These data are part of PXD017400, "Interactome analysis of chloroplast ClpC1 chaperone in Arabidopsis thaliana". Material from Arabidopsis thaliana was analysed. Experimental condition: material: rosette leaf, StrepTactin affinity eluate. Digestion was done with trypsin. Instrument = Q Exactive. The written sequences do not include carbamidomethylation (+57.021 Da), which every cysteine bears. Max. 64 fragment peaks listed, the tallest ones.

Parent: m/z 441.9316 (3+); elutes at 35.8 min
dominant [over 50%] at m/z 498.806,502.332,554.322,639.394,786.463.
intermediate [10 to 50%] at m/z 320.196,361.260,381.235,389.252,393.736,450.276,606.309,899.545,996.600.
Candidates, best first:
1) VVEPLFHLLTR: confident, 99%
Calculated mass: 1322.7711 Da; Residues whose order the peaks leave open: V1-E3, L9-R11
Marked peaks: y3 at 389.252 | y4 at 502.332 | y5 at 639.394 | y5++ at 320.196 | y6 at 786.463 | y6++ at 393.736 | y7 at 899.545 | y7++ at 450.276 | y8 at 996.600 | y8++ at 498.806 | y9-H2O++ at 554.322